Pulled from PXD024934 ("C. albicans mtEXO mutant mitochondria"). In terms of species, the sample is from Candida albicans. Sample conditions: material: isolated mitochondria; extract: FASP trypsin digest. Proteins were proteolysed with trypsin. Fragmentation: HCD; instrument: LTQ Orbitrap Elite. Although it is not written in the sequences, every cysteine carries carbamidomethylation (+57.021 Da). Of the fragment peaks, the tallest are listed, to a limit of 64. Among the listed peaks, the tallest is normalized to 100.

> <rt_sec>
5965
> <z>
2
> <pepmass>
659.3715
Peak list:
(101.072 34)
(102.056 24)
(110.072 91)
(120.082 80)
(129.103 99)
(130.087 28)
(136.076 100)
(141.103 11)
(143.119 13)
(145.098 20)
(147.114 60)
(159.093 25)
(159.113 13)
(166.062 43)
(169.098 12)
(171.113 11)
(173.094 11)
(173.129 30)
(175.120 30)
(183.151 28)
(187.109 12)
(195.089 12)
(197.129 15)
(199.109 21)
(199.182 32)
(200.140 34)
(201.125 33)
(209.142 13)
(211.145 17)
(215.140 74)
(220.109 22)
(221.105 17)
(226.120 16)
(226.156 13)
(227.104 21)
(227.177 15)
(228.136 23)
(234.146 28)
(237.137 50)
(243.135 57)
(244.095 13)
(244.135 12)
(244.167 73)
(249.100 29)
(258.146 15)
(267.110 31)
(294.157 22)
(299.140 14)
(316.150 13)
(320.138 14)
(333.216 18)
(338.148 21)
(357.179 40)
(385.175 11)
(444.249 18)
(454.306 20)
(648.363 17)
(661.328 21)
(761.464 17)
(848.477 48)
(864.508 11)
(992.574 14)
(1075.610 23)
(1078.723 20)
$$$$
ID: LENLSLDSIVSK
Probability correct: 0.99
Formula: C57H100N14O21; Monoisotopic mass: 1316.7187 Da; Mass error: +7.4 ppm; Matched intensity: 29%; Bond coverage: 7 of 11; Species: Candida albicans; Measured neutral mass: 1316.728 Da; Order not shown by the fragments: L1-E2, S5-L6, D7-I9
Matched peaks: {"E immonium": 102.056, "y1-H2O": 129.103, "y1-NH3": 130.087, "y1": 147.114, "a2": 215.140, "y2": 234.146, "b2": 243.135, "internal SLD": 316.150, "y3": 333.216, "b3": 357.179, "y6": 648.363, "y8": 848.477, "y10": 1075.610}